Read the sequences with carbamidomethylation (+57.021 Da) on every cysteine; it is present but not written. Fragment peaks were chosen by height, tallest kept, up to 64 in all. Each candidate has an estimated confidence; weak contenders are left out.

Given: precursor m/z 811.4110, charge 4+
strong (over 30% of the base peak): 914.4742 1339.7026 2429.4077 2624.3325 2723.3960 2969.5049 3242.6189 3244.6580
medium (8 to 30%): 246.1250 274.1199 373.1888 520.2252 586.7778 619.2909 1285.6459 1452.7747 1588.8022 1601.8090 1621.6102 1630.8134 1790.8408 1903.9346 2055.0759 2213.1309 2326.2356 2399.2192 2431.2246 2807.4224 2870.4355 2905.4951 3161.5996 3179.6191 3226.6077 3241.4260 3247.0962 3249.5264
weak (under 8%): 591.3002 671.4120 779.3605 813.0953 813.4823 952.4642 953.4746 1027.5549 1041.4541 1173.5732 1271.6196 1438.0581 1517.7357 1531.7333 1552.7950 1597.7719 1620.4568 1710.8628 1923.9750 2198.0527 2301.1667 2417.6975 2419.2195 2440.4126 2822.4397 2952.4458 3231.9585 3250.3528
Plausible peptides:
- CIVM[Oxidation]VPQWGTHQTVHLPSQLPQHEYLK - high
Modified residues: oxidation on M4; Calculated mass: 3241.6165 Da; Mass error: -0.5 ppm; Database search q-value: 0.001; Neutral mass: 3241.615 Da
What each peak is:
a2: 246.1250
b2: 274.1199
b3: 373.1888
b4: 520.2252
a5: 591.3002
b5: 619.2909
y7: 914.4742
b16^2: 952.4642
y8: 1027.5549
y11: 1339.7026
y12: 1452.7747
b15: 1790.8408
b16: 1903.9346
y17: 2055.0759
b19-H2O: 2198.0527
y19: 2213.1309
y20: 2399.2192
y22: 2624.3325
y23: 2723.3960
y24: 2870.4355
y25-CH4SO: 2905.4951
y25-NH3: 2952.4458
y25: 2969.5049
p: 3242.6189

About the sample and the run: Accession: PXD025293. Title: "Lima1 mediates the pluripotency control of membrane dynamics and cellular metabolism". Origin (species): Mus musculus. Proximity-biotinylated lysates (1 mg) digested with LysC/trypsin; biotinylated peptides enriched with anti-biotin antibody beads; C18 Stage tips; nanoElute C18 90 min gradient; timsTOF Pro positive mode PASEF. Recorded for this sample: treatment: proximity-dependent biotinylation of Lima1 interactors; extract: anti-biotin antibody enrichment of biotinylated peptides. Proteins were cut into peptides with trypsin. The mass spectrometer was timsTOF Pro. These are deconvoluted peaks, so an ion of higher charge, the precursor included, can appear at its 1+ m/z.